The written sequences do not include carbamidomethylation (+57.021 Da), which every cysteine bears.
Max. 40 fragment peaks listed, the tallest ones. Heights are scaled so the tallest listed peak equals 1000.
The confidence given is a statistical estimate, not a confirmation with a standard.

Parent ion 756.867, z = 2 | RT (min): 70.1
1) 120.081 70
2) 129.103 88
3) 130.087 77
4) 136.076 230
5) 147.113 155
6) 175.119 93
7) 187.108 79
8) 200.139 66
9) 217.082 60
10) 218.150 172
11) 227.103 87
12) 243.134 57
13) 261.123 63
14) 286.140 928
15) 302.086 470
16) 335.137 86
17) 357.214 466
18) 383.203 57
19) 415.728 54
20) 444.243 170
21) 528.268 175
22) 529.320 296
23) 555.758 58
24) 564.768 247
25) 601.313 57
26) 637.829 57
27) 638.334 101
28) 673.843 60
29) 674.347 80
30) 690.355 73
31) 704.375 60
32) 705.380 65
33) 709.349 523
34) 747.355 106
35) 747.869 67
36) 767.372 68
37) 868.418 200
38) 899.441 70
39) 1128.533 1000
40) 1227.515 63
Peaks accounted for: {"175.119": "y(1)+", "638.334": "y(5)+", "767.372": "y(6)+", "868.418": "y(7)+", "1128.533": "y(9)+", "564.768": "y(9)++", "286.140": "b(3)+", "555.758": "y(9)-H2O++", "747.869": "parent-H2O++", "261.123": "PY internal", "120.081": "F immonium", "136.076": "Y immonium"}
Assignment: LGDVPYTETFQSR [very high, 99%]
Mods: none; Intensity explained: 45%; Backbone bonds with an ion: 6 of 12; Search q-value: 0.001; Protein: Coproporphyrin III ferrochelatase (cpfC, A0A3Q8CEC4); Precursor neutral mass: 1511.719 Da; Order not shown by the fragments: L1-D3, P5-Y6, T9-S12

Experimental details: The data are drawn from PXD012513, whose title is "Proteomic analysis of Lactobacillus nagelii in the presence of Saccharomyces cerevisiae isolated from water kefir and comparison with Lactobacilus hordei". Recorded for this sample: organism: Liquorilactobacillus hordei; strain: TMW 1.1822; material: whole culture cells; treatment: none (single culture); time: 10 hour; medium: water kefir medium. Protease used: trypsin. The mass spectrometer used was Q Exactive HF, with HCD as the fragmentation method.